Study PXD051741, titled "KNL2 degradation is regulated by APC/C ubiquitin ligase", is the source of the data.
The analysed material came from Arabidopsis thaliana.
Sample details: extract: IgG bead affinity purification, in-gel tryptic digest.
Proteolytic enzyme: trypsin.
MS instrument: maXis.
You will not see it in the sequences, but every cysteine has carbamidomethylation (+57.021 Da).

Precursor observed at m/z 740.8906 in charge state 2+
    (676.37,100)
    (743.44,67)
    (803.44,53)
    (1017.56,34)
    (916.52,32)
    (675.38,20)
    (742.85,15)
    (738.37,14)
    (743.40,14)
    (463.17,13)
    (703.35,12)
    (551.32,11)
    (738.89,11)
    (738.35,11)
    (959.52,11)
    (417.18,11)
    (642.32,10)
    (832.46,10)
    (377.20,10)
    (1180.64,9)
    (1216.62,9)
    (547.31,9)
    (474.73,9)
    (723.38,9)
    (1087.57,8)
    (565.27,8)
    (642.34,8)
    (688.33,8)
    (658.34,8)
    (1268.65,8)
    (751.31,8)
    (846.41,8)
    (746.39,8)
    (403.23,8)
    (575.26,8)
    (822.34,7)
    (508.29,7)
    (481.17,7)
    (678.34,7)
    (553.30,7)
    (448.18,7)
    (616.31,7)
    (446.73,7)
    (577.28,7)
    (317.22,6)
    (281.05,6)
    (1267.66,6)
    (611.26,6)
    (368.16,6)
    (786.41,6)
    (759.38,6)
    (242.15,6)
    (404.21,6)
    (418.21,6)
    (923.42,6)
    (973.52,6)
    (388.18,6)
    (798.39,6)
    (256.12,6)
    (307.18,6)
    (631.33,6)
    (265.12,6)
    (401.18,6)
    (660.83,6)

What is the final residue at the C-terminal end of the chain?
Arginine, symbol R.

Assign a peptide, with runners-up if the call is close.
GGVSYTIQQSALTR
P(correct): 99%

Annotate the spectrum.
547.31	y_5
565.27	b_6
658.34	y_6-NH3
675.38	y_6
678.34	b_7
786.41	y_7-NH3
803.44	y_7
916.52	y_8
1017.56	y_9
1180.64	y_10
1267.66	y_11
1268.65	y_11 iso1

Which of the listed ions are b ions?
b6 and b7.